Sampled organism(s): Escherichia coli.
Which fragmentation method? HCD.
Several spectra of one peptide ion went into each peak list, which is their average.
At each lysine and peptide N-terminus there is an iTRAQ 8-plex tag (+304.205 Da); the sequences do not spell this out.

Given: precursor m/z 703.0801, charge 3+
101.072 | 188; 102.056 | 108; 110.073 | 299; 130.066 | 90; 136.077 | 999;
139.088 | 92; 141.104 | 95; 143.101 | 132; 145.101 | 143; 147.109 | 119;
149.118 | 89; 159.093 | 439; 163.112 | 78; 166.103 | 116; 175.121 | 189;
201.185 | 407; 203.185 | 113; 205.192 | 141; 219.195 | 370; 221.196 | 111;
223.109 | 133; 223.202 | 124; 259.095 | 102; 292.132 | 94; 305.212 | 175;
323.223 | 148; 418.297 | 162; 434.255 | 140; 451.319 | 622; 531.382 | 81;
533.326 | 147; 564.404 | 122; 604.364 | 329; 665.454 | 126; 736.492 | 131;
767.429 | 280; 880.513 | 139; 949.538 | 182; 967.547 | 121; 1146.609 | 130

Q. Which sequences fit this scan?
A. EVAYLSYQLATIK (0.99)

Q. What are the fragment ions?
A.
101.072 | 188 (imm. Q); 102.056 | 108 (imm. E); 110.073 | 299 (unassigned); 130.066 | 90 (unassigned); 136.077 | 999 (imm. Y);
139.088 | 92 (unassigned); 141.104 | 95 (unassigned); 143.101 | 132 (unassigned); 145.101 | 143 (unassigned); 147.109 | 119 (unassigned);
149.118 | 89 (unassigned); 159.093 | 439 (unassigned); 163.112 | 78 (unassigned); 166.103 | 116 (unassigned); 175.121 | 189 (unassigned);
201.185 | 407 (unassigned); 203.185 | 113 (unassigned); 205.192 | 141 (unassigned); 219.195 | 370 (unassigned); 221.196 | 111 (unassigned);
223.109 | 133 (unassigned); 223.202 | 124 (unassigned); 259.095 | 102 (unassigned); 292.132 | 94 (int YQ); 305.212 | 175 (intact tag);
323.223 | 148 (unassigned); 418.297 | 162 (unassigned); 434.255 | 140 (b1); 451.319 | 622 (y1); 531.382 | 81 (unassigned);
533.326 | 147 (b2); 564.404 | 122 (y2); 604.364 | 329 (b3); 665.454 | 126 (y3); 736.492 | 131 (y4);
767.429 | 280 (b4); 880.513 | 139 (b5); 949.538 | 182 (b6-H2O); 967.547 | 121 (b6); 1146.609 | 130 (unassigned)

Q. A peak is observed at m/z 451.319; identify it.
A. The m/z 451.319 peak is y1, meaning the last residue (K), charge 1+.

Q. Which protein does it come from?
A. DNA polymerase I (polA, P00582), residues 241 to 253.